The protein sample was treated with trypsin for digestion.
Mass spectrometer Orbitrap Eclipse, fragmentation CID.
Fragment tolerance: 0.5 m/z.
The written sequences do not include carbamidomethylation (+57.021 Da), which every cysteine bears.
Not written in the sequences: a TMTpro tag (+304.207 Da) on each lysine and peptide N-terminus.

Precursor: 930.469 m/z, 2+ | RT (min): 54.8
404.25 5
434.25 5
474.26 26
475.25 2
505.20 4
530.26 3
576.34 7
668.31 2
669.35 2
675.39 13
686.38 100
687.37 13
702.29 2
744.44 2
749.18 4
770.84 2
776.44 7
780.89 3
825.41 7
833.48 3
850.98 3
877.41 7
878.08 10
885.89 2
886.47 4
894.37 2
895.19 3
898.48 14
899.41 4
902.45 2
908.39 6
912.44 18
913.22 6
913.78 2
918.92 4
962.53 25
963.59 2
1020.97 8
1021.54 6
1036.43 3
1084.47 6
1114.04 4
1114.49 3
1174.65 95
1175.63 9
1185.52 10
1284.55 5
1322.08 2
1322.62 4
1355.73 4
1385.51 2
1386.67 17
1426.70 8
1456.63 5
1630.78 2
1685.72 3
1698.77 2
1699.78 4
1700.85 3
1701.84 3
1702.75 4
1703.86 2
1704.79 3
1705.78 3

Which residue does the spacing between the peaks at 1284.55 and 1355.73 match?
The match is alanine (A): gap 71.18, residue mass 71.04.

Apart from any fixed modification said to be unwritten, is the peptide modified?
Modifications to report: none.

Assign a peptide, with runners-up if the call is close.
EAAVTGEPDPDLGER (0.99)

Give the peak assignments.
434.25,b1
474.26,y4
475.25,y4 M+1
576.34,b3
668.31,y6-H2O
675.39,b4
686.38,y6
687.37,y6 M+1
776.44,b5
833.48,b6
898.48,y8
899.41,y8 M+1
962.53,b7
963.59,b7 M+1
1084.47,y10
1174.65,b9
1175.63,b9 M+1
1185.52,y11
1284.55,y12
1355.73,y13
1386.67,b11
1426.70,y14
1685.72,b14

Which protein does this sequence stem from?
Acyl-CoA synthetase (J4032_28815, A0ABY3WTX7), residues 421 to 435; it is shared, with other genes numbering 1.

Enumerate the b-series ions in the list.
b1, b3, b4, b5, b6, b7, b9, b11 and b14.

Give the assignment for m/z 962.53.
At m/z 962.53: b7, corresponding to the first 7 residues (EAAVTGE), charge 1+.